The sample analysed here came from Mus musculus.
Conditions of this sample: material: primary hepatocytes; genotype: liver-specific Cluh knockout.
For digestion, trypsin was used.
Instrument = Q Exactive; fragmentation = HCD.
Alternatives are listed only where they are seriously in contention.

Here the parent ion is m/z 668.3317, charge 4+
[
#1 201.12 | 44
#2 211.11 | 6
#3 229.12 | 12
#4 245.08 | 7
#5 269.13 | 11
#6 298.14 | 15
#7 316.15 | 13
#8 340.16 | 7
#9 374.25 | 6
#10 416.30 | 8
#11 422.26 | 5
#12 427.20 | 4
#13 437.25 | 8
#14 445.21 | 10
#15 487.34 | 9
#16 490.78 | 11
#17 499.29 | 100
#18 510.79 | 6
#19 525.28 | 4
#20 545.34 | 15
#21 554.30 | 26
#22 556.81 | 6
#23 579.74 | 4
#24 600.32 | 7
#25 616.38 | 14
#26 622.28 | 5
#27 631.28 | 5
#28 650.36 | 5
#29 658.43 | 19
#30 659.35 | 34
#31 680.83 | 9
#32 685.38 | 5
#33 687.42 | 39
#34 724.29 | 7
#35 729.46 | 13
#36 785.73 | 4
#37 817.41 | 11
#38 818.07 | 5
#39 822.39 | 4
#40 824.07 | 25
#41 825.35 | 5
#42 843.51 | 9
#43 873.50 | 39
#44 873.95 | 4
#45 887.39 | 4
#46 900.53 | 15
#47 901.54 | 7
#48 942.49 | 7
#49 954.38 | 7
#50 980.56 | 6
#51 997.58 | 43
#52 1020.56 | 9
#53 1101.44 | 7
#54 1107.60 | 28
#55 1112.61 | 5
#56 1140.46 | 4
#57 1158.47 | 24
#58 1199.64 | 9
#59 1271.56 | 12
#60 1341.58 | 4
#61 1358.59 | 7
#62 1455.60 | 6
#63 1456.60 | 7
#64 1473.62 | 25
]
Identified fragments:
  499.29 y9(2+)
  201.12 b2
  997.58 y9
  824.07 y22(3+)
  658.43 y5
  298.14 b3-H2O
  900.53 y8
  545.34 y4
  316.15 b3
  729.46 y6
  490.78 y9-NH3(2+)
  269.13 internal PGN
  1199.64 y11
  843.51 y7
  416.30 y3
  340.16 internal PGNA
  600.32 y11(2+)
  942.49 y17(2+)
  1358.59 b12
  245.08 internal DE
  980.56 y9-NH3
  556.81 y10(2+)
  1112.61 y10
  685.38 y13(2+)
  422.26 y7(2+)
  785.73 y21(3+)
  873.95 y16(2+)
Candidate sequences:
1. SIDEDNLHTEFGISDPGNAIEIRK	99%
Mods: none | Elemental formula: C114H180N32O42 | Calculated monoisotopic mass: 2669.2933 Da | Bonds covered: 15 of 23 | Order taken from the database: S1-I2, E4-L7, T9-F11, I22-K24
Probably mixed in: EVSFWAELRAK (2+, m/z 668.36): b2 229.12, y3 374.25, y4 487.34, y5 616.38, y6 687.42, y7 873.50, y8 1020.56, y9 1107.60